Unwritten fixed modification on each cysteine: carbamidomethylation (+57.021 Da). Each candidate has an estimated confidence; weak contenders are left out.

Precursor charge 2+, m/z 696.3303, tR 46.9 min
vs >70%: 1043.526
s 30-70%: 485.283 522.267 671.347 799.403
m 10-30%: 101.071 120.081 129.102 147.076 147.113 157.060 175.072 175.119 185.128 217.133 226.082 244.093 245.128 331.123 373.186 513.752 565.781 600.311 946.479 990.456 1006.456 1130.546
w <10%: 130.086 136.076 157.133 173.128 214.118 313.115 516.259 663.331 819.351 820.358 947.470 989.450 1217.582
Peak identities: y1 +R at 175.12, y5 at 485.28, y6 +D at 600.31, y7 +A at 671.35, y8 +Q at 799.40, y9 +F at 946.48, y10 +P at 1043.53, y10²⁺ at 522.27, y11 +S at 1130.55, y11²⁺ at 565.78, y12 +S at 1217.58, b2 +SS at 175.07, y10-NH3²⁺ at 513.75, b2-H2O at 157.06, b3-H2O at 244.09, b4-H2O at 331.12, a2 at 147.08, PF-CO internal at 217.13, PF internal at 245.13, PFQ internal at 373.19, immonium Q at 101.07, immonium F at 120.08
Proposed sequence: SSSSPFQADGGPVR
Probability: 99%
Competing matches: n/a
Elemental formula: C58H90N18O22
Mass error: -1.2 ppm
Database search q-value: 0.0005
Source protein: Calcineurin-like phosphoesterase domain-containing protein (Mp_5g10440, A0AAF6BGY2)
Position in protein: 354-367
Neutral mass: 1390.646 Da

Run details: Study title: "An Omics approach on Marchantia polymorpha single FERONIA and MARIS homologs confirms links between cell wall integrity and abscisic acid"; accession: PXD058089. Species sampled: Marchantia polymorpha. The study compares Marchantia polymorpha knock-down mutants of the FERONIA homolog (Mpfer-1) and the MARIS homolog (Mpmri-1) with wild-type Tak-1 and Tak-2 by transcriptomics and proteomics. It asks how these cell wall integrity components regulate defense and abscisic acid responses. Recorded for this sample: run type: fraction series; material: thallus with rhizoids; pooled conditions: Tak-1, Tak-2, Mpfer-1, Mpmri-1; extract: strong cation exchange fractionation; fraction: SCX fraction 5. Enzyme: trypsin. MS/MS on Q Exactive Plus, fragmentation by HCD.